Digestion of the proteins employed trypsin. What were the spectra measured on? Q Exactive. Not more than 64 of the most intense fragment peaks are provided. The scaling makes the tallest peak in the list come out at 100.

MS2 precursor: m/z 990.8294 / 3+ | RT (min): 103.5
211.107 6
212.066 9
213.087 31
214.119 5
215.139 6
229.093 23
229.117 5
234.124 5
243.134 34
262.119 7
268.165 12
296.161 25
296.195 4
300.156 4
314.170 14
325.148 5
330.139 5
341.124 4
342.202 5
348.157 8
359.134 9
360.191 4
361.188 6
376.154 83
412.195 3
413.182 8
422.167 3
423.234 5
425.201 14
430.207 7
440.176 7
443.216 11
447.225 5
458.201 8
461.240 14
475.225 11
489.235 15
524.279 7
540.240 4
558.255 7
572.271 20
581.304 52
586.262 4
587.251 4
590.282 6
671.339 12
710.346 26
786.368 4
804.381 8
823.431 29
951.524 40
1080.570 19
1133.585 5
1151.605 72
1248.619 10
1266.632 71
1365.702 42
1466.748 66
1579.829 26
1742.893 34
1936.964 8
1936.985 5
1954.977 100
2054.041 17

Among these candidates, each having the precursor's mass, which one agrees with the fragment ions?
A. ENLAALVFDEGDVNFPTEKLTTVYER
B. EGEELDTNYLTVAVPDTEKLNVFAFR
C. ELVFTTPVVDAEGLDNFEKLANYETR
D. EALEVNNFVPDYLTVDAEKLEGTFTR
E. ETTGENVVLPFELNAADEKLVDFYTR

It is D, EALEVNNFVPDYLTVDAEKLEGTFTR.

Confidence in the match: very strong
Interpreted peaks: y17 = 1954.98, y10 = 1151.61, y11 = 1266.63, y13 = 1466.75, y5 = 581.30, y12 = 1365.70, y8 = 951.52, y15 = 1742.89, internal LE = 243.13, internal PD = 213.09, y7 = 823.43, y14 = 1579.83, y6 = 710.35, b3-H2O = 296.16, internal NN = 229.09, y9 = 1080.57, y18 = 2054.04, internal PDYL = 489.24, b3 = 314.17, b4-H2O = 425.20, b4 = 443.22, y11-H2O = 1248.62, y17-H2O = 1936.96, internal NF = 262.12, y4 = 524.28, internal PDYLT = 590.28, internal LT = 215.14, internal EV-H2O = 211.11, internal NFV = 361.19, internal LEV = 342.20, internal EV = 229.12, internal VN = 214.12, y3 = 423.23, y10-H2O = 1133.59, internal NF-CO = 234.12, internal LEG = 300.16